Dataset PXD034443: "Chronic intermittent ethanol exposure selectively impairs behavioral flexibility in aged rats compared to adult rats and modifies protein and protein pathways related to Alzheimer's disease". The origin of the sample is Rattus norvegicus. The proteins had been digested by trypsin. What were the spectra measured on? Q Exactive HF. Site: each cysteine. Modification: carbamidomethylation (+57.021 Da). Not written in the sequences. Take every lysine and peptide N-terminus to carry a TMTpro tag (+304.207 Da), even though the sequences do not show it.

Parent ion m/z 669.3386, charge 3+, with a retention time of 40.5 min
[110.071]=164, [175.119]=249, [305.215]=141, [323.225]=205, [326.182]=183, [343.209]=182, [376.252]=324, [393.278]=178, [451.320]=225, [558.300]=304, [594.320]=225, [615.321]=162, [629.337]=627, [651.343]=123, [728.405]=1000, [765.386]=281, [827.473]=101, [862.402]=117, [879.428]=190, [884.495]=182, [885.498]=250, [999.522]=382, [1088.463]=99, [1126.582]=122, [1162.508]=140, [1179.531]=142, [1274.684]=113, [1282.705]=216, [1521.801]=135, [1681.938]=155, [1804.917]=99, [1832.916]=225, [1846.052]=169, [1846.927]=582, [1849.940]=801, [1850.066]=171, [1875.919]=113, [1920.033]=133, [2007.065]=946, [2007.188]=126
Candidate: AW(+31.99)GNNQDGVVASQPAR (prob. 90%)
Modifications: dioxidation on W2; Formula: C78[13C]7H133N25[15N]2O29; Error: +0.1 ppm; Explained intensity: 48%; Bonds covered: 13 of 15; Protein: Synaptosomal-associated protein 25 (Snap25, P60881); Protein positions: 104-119; Precursor neutral mass: 2004.994 Da; Order not fixed by the main ion series: S12-Q13, P14-A15
Ion assignments: 175.119: y1, 305.215: intact tag, 326.182: y3-17, 343.209: y3, 376.252: b1, 558.300: y5, 594.320: b2, 629.337: y6, 651.343: b3, 728.405: y7, 765.386: b4, 827.473: y8, 862.402: b5-17, 879.428: b5, 884.495: y9, 999.522: y10, 1162.508: b8-17, 1179.531: b8